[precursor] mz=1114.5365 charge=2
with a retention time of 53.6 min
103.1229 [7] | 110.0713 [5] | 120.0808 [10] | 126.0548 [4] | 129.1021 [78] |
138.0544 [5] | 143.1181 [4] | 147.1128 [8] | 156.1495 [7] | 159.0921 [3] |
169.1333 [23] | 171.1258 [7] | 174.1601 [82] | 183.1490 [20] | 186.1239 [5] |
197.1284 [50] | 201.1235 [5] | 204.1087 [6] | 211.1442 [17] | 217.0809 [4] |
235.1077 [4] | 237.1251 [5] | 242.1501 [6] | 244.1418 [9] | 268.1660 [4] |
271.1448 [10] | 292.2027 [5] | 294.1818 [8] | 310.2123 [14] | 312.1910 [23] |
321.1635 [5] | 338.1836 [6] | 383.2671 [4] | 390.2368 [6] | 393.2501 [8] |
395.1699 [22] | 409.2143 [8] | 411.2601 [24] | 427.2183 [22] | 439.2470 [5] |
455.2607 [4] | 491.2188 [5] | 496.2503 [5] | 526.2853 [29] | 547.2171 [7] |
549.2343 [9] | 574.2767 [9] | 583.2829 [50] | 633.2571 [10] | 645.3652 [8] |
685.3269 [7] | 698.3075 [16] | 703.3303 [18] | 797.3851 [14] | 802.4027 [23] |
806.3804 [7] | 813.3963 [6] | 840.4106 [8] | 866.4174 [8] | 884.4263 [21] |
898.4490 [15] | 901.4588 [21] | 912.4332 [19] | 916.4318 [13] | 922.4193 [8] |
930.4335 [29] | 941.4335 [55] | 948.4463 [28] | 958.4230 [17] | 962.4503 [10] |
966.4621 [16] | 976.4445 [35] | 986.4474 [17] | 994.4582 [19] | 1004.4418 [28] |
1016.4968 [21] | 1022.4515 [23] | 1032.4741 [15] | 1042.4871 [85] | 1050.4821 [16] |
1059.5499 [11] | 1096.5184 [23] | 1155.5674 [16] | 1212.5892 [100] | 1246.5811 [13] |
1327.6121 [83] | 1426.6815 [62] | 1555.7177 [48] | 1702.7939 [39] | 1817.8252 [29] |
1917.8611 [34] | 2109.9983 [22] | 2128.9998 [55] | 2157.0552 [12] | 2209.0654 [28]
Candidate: VPITN[+0.9840]FEVDGLTGSVDSSAYR (99%)
Modified residues: deamidation on N5; Formula: C97H150N24O36; Intensity explained: 56%; Backbone bonds with an ion: 19 of 20; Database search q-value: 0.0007; Neutral mass: 2227.058 Da; Stretches of unproven order: Y20-R21
Peak labels: 120.0808 [immonium F]; 169.1333 [a2]; 183.1490 [int. PI-CO]; 197.1284 [b2]; 211.1442 [int. PI]; 217.0809 [int. TN[+0.9840]]; 235.1077 [int. AY]; 292.2027 [b3-H2O]; 294.1818 [int. PIT-H2O]; 310.2123 [b3]; 312.1910 [int. PIT]; 338.1836 [y2]; 383.2671 [a4]; 393.2501 [b4-H2O]; 409.2143 [y3]; 411.2601 [b4]; 427.2183 [int. PITN[+0.9840]]; 496.2503 [y4]; 526.2853 [b5]; 583.2829 [y5]; 698.3075 [y6]; 703.3303 [int. PITN[+0.9840]FE]; 797.3851 [y7]; 802.4027 [b7]; 866.4174 [y8-H2O]; 884.4263 [y8]; 901.4588 [b8]; 941.4335 [y9]; 1016.4968 [b9]; 1042.4871 [y10]; 1155.5674 [y11]; 1212.5892 [y12]; 1327.6121 [y13]; 1426.6815 [y14]; 1555.7177 [y15]; 1702.7939 [y16]; 1817.8252 [y17]; 2128.9998 [y20]

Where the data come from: Proteolysis: trypsin.